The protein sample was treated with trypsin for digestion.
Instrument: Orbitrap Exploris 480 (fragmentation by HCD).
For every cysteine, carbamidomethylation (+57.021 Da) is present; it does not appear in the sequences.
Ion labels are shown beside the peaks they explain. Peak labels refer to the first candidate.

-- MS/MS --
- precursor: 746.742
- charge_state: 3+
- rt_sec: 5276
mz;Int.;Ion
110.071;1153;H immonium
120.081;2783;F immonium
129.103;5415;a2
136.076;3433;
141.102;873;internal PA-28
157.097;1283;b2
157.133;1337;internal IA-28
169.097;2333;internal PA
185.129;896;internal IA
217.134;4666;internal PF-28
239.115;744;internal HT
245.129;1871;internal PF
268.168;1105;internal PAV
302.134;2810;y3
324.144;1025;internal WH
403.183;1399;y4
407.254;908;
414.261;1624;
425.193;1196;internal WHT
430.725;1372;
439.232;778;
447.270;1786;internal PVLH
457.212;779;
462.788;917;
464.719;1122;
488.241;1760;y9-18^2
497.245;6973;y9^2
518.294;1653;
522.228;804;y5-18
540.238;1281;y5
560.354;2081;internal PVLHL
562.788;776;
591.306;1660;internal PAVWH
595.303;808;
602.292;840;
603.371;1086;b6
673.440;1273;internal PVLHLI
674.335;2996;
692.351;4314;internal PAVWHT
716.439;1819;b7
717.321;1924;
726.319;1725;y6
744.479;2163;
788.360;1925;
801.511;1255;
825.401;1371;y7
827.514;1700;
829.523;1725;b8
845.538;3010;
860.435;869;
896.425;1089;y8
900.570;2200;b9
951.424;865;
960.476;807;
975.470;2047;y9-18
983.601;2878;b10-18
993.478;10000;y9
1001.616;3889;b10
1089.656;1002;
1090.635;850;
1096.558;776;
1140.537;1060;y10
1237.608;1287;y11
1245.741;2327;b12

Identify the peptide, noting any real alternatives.
GVPVLHLIATPFPAVWHTPAD
Estimated confidence: 0.99

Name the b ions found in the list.
b2, b6, b7, b8, b9, b10 and b12.

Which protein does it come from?
Glutaminyl-peptide cyclotransferase-like protein (Qpctl, Q8BH73), residues 336 to 356.

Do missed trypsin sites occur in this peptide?
Count: 0.